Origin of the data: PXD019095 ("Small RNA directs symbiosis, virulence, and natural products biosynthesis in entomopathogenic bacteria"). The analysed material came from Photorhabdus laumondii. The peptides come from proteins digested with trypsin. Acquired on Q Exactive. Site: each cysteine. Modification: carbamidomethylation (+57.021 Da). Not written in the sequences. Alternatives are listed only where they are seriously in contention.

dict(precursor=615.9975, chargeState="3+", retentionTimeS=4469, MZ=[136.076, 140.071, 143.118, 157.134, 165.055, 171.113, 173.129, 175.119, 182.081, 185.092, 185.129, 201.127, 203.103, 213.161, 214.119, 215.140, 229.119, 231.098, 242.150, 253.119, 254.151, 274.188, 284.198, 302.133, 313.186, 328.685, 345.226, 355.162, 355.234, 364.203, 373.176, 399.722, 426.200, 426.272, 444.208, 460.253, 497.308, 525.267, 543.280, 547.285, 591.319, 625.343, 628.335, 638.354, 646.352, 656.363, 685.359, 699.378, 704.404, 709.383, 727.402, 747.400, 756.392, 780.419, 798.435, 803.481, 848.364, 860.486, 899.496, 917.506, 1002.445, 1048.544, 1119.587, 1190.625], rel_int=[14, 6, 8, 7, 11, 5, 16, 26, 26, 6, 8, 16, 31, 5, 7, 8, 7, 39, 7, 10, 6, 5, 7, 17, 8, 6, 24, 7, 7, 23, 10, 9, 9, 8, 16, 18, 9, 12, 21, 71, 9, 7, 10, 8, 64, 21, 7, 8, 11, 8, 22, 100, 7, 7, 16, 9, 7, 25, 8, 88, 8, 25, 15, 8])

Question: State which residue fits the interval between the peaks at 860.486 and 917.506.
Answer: They sit 57.020 apart, and that matches glycine (G) (residue mass 57.021).

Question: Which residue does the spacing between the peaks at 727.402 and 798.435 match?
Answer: It works out to 71.033, which fits alanine (A) (residue mass 71.037).

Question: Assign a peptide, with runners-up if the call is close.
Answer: TEAAAVLAAMGLTVSDAVR [99%]

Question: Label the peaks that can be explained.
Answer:
y1: 175.119
y2: 274.188
y3: 345.226
y4: 460.253
y5: 547.285
y6: 646.352
y7: 747.400
y8: 860.486
y9: 917.506
y10: 1048.544
y11: 1119.587
y12: 1190.625
b2: 231.098
b3: 302.133
b4: 373.176
b5: 444.208
b6: 543.280
b7: 656.363
b8: 727.402
b9: 798.435
y9-H2O: 899.496
b4-H2O: 355.162
b5-H2O: 426.200
b6-H2O: 525.267
b7-H2O: 638.354
b8-H2O: 709.383
b9-H2O: 780.419
a2: 203.103
internal AV-CO: 143.118
internal LA-CO: 157.134
internal AV: 171.113
internal TV-CO: 173.129
internal LA: 185.129
internal TV: 201.127
internal VL: 213.161
internal AAA: 214.119
internal LT: 215.140
internal AAV: 242.150
internal AVL: 284.198
internal AAAV: 313.186
internal AAVL: 355.234

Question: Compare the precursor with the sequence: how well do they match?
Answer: Calculated m/z 615.9961 implies an error of +2.2 ppm.

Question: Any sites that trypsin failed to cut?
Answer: None present.

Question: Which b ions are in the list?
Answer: b2, b3, b4, b5, b6, b7, b8 and b9.